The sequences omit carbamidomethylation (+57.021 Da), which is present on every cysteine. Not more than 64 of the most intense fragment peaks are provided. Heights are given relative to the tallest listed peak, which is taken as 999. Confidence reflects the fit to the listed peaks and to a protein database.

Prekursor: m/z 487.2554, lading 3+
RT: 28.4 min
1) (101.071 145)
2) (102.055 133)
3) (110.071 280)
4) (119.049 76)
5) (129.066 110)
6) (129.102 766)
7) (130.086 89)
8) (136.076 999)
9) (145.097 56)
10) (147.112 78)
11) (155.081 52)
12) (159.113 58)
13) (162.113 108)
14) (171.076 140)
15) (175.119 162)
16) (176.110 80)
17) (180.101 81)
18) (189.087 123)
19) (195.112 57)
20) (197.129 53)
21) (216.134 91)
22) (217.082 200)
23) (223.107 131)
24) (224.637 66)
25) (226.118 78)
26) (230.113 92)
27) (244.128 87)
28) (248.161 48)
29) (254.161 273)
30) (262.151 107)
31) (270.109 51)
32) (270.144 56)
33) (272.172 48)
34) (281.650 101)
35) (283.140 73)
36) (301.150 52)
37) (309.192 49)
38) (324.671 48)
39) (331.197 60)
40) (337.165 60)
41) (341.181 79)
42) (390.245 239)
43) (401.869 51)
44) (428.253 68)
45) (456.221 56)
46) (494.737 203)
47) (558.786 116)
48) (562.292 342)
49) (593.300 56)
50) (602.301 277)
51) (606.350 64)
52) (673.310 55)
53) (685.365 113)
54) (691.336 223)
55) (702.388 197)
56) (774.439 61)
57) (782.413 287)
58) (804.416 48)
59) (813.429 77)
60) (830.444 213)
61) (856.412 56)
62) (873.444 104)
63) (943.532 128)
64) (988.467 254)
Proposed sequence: TDATQIQSQRPSK
Estimated confidence: confident, 99%
Calculated monoisotopic mass: 1458.7427 Da
Precursor error: +1.2 ppm
Bond coverage: 6 of 12
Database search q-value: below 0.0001
Protein match: Tetratricopeptide repeat domain 16 (TTC16, A0AC11ER17)
Species: Ovis aries
Precursor neutral mass: 1458.744 Da
Order not fixed by the main ion series: T1-D2, A3-Q5, S8-R10, P11-S12
Annotation: 147.11 -> y1+ +K, 331.20 -> y3+ +PS, 702.39 -> y6+ +SQR, 830.44 -> y7+ +Q, 943.53 -> y8+ +I, 217.08 -> b2+ +TD, 129.10 -> y1-H2O+, 130.09 -> y1-NH3+, 216.13 -> y2-H2O+, 685.37 -> y6-NH3+, 270.11 -> b3-H2O+, 189.09 -> a2+, 101.07 -> Imm-Q

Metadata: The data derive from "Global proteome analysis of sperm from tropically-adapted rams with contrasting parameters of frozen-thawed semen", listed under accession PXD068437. The origin of the sample is Ovis aries. Conditions of this sample: strain: hair sheep. The enzyme used for digestion was trypsin. The instrument in this experiment was Q Exactive Plus.